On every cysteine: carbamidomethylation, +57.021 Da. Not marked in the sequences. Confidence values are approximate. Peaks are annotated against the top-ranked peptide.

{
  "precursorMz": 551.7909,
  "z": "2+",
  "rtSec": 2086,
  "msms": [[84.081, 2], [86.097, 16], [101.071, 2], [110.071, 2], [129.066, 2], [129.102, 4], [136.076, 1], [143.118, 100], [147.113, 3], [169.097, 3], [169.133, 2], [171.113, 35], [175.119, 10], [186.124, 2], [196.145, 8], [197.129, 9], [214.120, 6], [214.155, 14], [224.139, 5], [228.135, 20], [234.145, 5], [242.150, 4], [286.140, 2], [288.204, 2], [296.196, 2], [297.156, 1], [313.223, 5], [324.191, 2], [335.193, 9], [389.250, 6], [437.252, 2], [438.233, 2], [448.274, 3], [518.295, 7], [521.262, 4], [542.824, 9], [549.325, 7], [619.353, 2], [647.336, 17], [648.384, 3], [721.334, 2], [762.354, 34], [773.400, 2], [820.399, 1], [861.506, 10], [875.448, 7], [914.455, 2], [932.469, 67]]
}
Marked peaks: 175.12: y1 +R, 288.20: y2 +L, 389.25: y3 +T, 518.30: y4 +E, 647.34: y5 +E, 875.45: y7 +LD, 932.47: y8 +G, 171.11: b2 +AV, 228.14: b3 +G, 914.46: y8-H2O, 143.12: a2, 286.14: internal-GLD, 86.10: L/I immonium
Candidate: AVGLDEETLR, probability 0.99
Modified residues: none | Elemental formula: C46H79N13O18 | Cleavages seen: 7 of 9 | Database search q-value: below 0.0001 | Protein match: 3-(3-hydroxy-phenyl)propionate hydroxylase, FAD/NAD(P)-binding (FRAAL2325, Q0RNB5) | Protein positions: 66-75 | Species: Frankia alni | Precursor neutral mass: 1101.567 Da | Residues the ladder does not order: A1-V2, L4-D5

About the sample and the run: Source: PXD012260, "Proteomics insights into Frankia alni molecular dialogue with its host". Biological source: Frankia alni ACN14a. Sample conditions: strain: ACN14a. Enzyme used for proteolysis: trypsin. Tandem mass spectra were obtained on Q Exactive.